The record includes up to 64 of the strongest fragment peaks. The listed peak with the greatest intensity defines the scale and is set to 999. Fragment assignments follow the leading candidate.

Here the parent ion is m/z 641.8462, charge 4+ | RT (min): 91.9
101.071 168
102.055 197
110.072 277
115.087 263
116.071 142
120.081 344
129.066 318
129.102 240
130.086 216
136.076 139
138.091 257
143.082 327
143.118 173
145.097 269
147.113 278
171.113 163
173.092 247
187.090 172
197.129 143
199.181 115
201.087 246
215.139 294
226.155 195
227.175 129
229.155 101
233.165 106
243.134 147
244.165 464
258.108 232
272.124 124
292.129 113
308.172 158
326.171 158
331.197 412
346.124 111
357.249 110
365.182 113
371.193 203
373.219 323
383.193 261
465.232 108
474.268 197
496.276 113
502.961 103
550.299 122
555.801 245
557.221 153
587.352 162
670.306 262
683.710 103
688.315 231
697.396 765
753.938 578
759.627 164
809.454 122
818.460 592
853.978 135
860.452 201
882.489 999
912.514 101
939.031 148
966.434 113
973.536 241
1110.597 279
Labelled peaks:
101.071  internal GA-CO
102.055  immonium E
110.072  immonium H
115.087  a2
120.081  immonium F
129.066  internal GA
129.102  y1-H2O
130.086  y1-NH3
143.082  b2
143.118  internal LG-CO
147.113  y1
171.113  internal LG
173.092  internal AE-CO
199.181  internal LL-CO
201.087  internal AE
215.139  internal EL-CO
226.155  y2-H2O
227.175  internal LL
243.134  internal EL
244.165  y2
258.108  internal GAE
272.124  b3
308.172  internal GIH
331.197  y3
346.124  internal EES
371.193  internal LGAE
502.961  y14+++
555.801  y10++
557.221  b6-H2O
670.306  b7-H2O
688.315  b7
697.396  y13++
753.938  y14++
809.454  y15-H2O++
818.460  y15++
853.978  y16++
860.452  y8
882.489  y17++
939.031  y18++
973.536  y9
1110.597  y10
Assignment: AAEESSLLGAELLGIHLEGPFVSPK, confident
Chemical formula: C116H186N28O37
Matched intensity: 76%
Backbone bonds with an ion: 14 of 24
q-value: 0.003
Precursor neutral mass: 2563.356 Da
Order taken from the database: E4-L7, L13-I15, E18-V22

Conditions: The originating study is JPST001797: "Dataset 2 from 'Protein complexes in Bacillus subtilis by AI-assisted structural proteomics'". Sample: Bacillus subtilis subsp. subtilis str. 168. Whole-cell crosslinking mass spectrometry maps protein-protein interactions in Bacillus subtilis. Cells were crosslinked in suspension with the cleavable crosslinker DSSO, lysed, and this dataset covers the cell debris (insoluble) proteome, digested, enriched and fractionated by strong cation exchange and peptide size exclusion chromatography. Interactions were used to validate AlphaFold-Multimer structural models. Conditions of this sample: strain: 168; material: cell debris (insoluble fraction); treatment: in-cell crosslinking with DSSO; fraction: SCX 2, SEC 7. The protein sample was treated with trypsin for digestion. Spectra were acquired on Q Exactive HF.